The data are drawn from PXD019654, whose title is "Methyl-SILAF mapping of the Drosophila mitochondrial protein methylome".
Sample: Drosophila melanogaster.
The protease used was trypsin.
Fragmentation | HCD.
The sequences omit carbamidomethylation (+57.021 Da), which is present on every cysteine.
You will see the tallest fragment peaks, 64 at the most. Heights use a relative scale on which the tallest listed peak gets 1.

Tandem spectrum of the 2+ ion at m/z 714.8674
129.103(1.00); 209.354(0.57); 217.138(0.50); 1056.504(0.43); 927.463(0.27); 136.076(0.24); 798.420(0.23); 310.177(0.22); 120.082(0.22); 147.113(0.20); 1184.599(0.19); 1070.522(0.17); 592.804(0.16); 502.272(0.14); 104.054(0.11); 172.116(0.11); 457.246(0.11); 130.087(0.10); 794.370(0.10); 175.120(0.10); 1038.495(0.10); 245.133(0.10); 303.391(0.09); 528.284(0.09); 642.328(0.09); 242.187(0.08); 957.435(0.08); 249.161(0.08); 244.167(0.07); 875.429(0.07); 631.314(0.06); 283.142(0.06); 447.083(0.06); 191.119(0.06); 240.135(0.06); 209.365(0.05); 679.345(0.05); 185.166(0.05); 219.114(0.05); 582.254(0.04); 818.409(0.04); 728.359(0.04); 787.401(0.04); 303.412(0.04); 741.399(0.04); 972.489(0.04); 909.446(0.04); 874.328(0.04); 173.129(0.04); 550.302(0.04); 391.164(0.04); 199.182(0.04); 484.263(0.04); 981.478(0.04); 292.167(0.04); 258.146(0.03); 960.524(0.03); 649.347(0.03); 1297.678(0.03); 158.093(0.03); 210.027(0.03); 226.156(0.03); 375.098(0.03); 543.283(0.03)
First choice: MLKEEGVNAFYK, probability 0.99
PTMs: none; Formula: C65H101N15O19S; Monoisotopic mass: 1427.7119 Da; Taxon: Drosophila melanogaster; Measured neutral mass: 1427.720 Da; Stretches of unproven order: none
Matched peaks: [(104.054, "M immonium"), (120.082, "F immonium"), (129.103, "y1-18"), (130.087, "y1-17"), (136.076, "Y immonium"), (147.113, "y1"), (191.119, "internal AF-28"), (217.138, "a2"), (219.114, "internal AF"), (240.135, "internal KE-18"), (242.187, "internal LK"), (245.133, "b2"), (258.146, "internal KE"), (292.167, "y2-18"), (310.177, "y2"), (457.246, "y3"), (484.263, "b4-18"), (502.272, "b4"), (528.284, "y4"), (592.804, "y10^2+"), (631.314, "b5"), (642.328, "y5"), (649.347, "y11^2+"), (741.399, "y6"), (787.401, "b7"), (798.420, "y7"), (909.446, "y8-18"), (927.463, "y8"), (972.489, "b9"), (1038.495, "y9-18"), (1056.504, "y9"), (1184.599, "y10"), (1297.678, "y11")]